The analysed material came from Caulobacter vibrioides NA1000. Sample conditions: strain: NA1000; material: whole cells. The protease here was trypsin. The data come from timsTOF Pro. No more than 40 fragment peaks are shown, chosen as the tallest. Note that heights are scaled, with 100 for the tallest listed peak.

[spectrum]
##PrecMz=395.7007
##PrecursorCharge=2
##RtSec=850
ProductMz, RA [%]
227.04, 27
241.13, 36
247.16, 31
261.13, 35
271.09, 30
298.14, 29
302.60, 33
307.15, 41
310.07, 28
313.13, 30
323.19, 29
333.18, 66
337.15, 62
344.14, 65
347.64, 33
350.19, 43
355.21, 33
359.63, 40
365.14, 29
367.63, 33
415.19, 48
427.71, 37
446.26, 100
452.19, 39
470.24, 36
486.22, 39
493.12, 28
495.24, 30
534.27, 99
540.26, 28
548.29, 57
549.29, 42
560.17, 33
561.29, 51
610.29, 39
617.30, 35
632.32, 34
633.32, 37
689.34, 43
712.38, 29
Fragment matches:
y(3) +DAK	333.18
y(4) +L	446.26
y(5) +D	561.29
y(6) +A	632.32
y(7) +G	689.34
Candidate peptides: {"TGADLDAK": "99%"}
Molecular formula: C32H55N9O14 | Theoretical neutral mass: 789.3868 Da | Matched intensity: 18% | Backbone bonds with an ion: 5 of 7 | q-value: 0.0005 | From protein: PspA/IM30 family regulatory protein (CCNA_02447, A0A0H3CC43) | Residues: 197-204 | Protein's organism: Caulobacter vibrioides | Observed mass: 789.387 Da | Residues the ladder does not order: D6-K8